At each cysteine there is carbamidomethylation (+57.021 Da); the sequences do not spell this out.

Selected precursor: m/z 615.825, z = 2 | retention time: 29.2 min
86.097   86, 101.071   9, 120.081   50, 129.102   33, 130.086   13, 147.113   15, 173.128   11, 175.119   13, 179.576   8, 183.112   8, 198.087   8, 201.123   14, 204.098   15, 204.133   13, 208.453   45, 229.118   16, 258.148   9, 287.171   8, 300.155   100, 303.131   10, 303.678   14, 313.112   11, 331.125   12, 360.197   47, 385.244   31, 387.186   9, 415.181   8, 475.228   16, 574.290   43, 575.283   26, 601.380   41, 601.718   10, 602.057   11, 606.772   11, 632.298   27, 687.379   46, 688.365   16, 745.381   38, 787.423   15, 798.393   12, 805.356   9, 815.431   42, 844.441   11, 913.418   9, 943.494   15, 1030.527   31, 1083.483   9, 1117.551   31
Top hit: ISSGAQLVDGAGR
Match confidence: 99%
PTMs: none
Calculated monoisotopic mass: 1229.6364 Da
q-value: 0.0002
Marked peaks:
86.097   86 [imm. L/I], 101.071   9 [imm. Q], 120.081   50 [n/a], 129.102   33 [n/a], 130.086   13 [n/a], 147.113   15 [n/a], 173.128   11 [a2], 175.119   13 [y1], 179.576   8 [n/a], 183.112   8 [b2-H2O], 198.087   8 [n/a], 201.123   14 [b2], 204.098   15 [n/a], 204.133   13 [n/a], 208.453   45 [n/a], 229.118   16 [n/a], 258.148   9 [n/a], 287.171   8 [n/a], 300.155   100 [n/a], 303.131   10 [SSGA internal], 303.678   14 [n/a], 313.112   11 [n/a], 331.125   12 [n/a], 360.197   47 [y4], 385.244   31 [n/a], 387.186   9 [n/a], 415.181   8 [n/a], 475.228   16 [y5], 574.290   43 [y6], 575.283   26 [n/a], 601.380   41 [n/a], 601.718   10 [n/a], 602.057   11 [n/a], 606.772   11 [n/a], 632.298   27 [n/a], 687.379   46 [y7], 688.365   16 [n/a], 745.381   38 [n/a], 787.423   15 [n/a], 798.393   12 [n/a], 805.356   9 [n/a], 815.431   42 [y8], 844.441   11 [n/a], 913.418   9 [n/a], 943.494   15 [y10], 1030.527   31 [y11], 1083.483   9 [n/a], 1117.551   31 [y12]

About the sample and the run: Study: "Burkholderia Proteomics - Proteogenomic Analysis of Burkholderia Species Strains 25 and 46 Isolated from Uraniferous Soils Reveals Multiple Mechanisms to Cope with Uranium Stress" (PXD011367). Sample: Burkholderia sp. H5.7(2011). Sample details: strain: SRS-46; genome: SAMN08567954; material: cells; treatment: uranyl nitrate; dose: 1000 µM uranium; time: 1 day; medium: 4 M medium with 0.04% yeast extract. Proteins were proteolysed with trypsin. MS instrument: Q Exactive.